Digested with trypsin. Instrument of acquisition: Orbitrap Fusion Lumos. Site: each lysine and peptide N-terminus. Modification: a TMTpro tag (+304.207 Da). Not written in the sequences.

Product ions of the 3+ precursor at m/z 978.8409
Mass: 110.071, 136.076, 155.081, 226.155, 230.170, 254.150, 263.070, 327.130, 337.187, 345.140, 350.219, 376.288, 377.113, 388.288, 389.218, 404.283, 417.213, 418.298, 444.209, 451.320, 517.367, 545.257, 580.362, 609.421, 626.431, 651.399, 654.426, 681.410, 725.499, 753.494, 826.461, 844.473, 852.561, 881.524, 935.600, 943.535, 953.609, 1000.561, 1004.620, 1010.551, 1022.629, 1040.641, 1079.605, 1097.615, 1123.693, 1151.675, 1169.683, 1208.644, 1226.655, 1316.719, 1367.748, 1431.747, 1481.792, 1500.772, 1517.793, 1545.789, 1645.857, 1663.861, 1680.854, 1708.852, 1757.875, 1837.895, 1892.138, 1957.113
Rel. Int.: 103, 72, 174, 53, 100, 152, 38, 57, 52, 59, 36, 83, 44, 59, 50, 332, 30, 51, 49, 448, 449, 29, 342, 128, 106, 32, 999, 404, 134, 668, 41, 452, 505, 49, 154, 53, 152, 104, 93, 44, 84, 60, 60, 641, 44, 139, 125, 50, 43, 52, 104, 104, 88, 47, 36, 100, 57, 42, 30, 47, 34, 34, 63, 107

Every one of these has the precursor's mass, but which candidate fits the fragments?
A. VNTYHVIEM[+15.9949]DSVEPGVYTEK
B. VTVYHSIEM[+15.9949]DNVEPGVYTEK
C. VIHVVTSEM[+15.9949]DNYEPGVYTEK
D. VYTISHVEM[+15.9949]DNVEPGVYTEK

C, i.e. VIHVVTSEM[+15.9949]DNYEPGVYTEK.

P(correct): 0.99
Assigned peaks:
b3: 654.426
b4: 753.494
y7: 1097.615
b5: 852.561
y4: 844.473
b2: 517.367
y1: 451.320
y3: 681.410
y2: 580.362
b1: 404.283
int. PG: 155.081
b6-H2O: 935.600
int. PGV: 254.150
b6: 953.609
b8-H2O: 1151.675
a4: 725.499
b8: 1169.683
a3: 626.431
b10-CH4SO: 1367.748
b10: 1431.747
y6: 1000.561
imm(H): 110.071
b11: 1545.789
b11-CH4SO: 1481.792
b7-H2O: 1022.629
a1: 376.288
imm(Y): 136.076
y7-H2O: 1079.605
b7: 1040.641
y5: 943.535
b9: 1316.719
y8-H2O: 1208.644
b12: 1708.852
int. M[+15.9949]DN: 377.113
y8: 1226.655
y4-H2O: 826.461
int. M[+15.9949]D: 263.070
a11: 1517.793
int. IHV: 350.219
b13: 1837.895
a12: 1680.854
int. PGVY: 417.213